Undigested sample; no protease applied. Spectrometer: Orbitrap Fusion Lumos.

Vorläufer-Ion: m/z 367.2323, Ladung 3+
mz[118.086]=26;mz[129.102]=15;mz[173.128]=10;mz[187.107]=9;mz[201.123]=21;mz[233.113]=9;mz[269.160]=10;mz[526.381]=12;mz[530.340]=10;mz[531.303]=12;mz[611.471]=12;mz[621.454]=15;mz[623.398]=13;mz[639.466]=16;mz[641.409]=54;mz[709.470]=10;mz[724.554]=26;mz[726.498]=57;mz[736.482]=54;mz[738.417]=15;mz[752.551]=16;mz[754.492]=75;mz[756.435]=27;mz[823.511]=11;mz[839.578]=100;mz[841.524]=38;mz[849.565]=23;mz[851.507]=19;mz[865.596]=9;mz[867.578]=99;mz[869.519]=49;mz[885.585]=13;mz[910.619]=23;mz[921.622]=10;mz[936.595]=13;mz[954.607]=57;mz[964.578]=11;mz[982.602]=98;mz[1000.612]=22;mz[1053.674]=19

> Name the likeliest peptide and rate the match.
1. DLRKKILDV [very high]

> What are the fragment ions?
118.086 is y1 | 201.123 is a2 | 233.113 is y2 | 526.381 is LRKK internal | 623.398 is b5-H2O | 641.409 is b5 | 726.498 is a6 | 736.482 is b6-H2O | 754.492 is b6 | 839.578 is a7 | 849.565 is b7-H2O | 867.578 is b7 | 954.607 is a8 | 982.602 is b8